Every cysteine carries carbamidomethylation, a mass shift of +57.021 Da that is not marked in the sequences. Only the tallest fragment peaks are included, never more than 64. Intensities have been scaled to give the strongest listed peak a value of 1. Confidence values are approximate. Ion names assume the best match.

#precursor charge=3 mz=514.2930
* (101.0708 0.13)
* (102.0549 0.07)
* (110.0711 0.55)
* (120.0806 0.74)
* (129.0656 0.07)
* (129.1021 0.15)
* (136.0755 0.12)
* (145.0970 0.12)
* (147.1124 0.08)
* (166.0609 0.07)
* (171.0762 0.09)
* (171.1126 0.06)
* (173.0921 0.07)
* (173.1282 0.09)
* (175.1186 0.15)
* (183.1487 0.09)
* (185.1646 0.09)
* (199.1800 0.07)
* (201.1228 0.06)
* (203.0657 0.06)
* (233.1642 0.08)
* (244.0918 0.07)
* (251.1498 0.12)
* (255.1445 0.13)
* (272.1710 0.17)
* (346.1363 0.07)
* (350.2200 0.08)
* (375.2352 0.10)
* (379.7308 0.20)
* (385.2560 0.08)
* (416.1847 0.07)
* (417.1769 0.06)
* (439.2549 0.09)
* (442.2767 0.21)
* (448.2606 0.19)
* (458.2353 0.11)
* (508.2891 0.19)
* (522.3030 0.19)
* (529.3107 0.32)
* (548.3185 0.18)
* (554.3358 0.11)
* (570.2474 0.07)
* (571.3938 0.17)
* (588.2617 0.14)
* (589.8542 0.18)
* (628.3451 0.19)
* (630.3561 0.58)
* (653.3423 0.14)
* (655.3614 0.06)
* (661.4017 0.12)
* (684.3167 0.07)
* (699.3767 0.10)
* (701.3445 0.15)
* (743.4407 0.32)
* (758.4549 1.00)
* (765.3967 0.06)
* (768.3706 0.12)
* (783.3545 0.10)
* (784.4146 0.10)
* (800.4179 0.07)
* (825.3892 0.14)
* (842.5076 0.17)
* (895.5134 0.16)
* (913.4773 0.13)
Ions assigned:
101.0708	a1
110.0711	immonium H
120.0806	immonium F
136.0755	immonium Y
171.1126	internal AV
175.1186	y1
251.1498	internal IH
255.1445	y2-NH3
272.1710	y2
346.1363	b3-NH3
350.2200	internal VIH
379.7308	y6²⁺
385.2560	y3
417.1769	b4-NH3
448.2606	y7²⁺
508.2891	parent-H2O³⁺
548.3185	y4
554.3358	y9²⁺
589.8542	y10²⁺
628.3451	b6-H2O
661.4017	y5
758.4549	y6
765.3967	b7-H2O
895.5134	y7
Ranking:
#1 QSFAVIHPLYLPR, confident
Modified residues: none | Calculated mass: 1539.8562 Da | Error: +0.6 ppm | Explained intensity: 50% | Cleavages seen: 9 of 12 | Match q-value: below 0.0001 | Residues the ladder does not order: Q1-F3, V5-I6
Probable second peptide in the scan: TANSDVIVITSGIPR/3 at m/z 514.95, with b2 173.0921, y4 442.2767, y5 529.3107, b6 588.2617, y6 630.3561, b7 701.3445, y7 743.4407, b8 800.4179, y8 842.5076

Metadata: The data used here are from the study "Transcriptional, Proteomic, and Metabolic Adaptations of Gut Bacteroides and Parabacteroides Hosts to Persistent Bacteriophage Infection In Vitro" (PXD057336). Protease: trypsin. Acquisition: HCD on Orbitrap Exploris 480.